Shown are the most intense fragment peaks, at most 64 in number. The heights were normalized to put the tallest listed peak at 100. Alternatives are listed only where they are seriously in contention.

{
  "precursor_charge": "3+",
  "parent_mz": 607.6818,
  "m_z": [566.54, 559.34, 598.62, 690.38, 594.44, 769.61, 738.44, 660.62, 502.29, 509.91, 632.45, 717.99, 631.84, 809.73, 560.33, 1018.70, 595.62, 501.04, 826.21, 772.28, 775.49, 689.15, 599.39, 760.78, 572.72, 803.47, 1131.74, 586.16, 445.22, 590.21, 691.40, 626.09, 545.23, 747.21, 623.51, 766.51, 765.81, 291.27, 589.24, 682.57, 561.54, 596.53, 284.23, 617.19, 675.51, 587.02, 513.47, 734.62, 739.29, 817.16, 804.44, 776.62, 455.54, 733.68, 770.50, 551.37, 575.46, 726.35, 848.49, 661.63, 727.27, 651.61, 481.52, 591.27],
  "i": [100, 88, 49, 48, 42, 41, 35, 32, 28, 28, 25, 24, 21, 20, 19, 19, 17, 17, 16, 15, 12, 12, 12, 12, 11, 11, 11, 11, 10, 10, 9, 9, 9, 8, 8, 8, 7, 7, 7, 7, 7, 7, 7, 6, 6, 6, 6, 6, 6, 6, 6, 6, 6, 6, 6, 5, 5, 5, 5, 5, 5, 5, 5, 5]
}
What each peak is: {"291.27": "y3", "445.22": "y5", "502.29": "y6", "559.34": "y7", "690.38": "y8", "803.47": "y9", "769.61": "y16^2", "826.21": "y17^2", "284.23": "b3", "594.44": "b6", "1018.70": "b10", "1131.74": "b11", "566.54": "b11^2", "631.84": "b12^2", "660.62": "b13^2", "689.15": "b14^2", "809.73": "b17^2", "651.61": "b13-H2O^2", "501.04": "b10-H2O^2 or y11-NH3^2", "560.33": "y7+i", "595.62": "b6+i"}
Candidate sequences: {"AVLPNVPITLIMGGPGSGK": "99%"}
Modifications: none
Chemical formula: C82H141N21O23S
Monoisotopic mass: 1820.0230 Da
Mass error: +0.3 ppm
Matched intensity: 56%
Bond coverage: 10 of 18
Residues whose order the peaks leave open: A1-V2, P4-V6, P7-L10, P15-G16, G18-K19

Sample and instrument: The analysed material came from Magallana gigas. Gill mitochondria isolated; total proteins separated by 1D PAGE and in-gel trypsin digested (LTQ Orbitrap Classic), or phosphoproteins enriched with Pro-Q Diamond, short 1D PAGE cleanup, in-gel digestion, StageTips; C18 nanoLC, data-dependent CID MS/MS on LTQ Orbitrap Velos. The sample: material: gill mitochondria; extract: phosphoprotein-enriched mitochondrial proteins. The digestion used trypsin. Fragment m/z values are accurate only to about 0.5.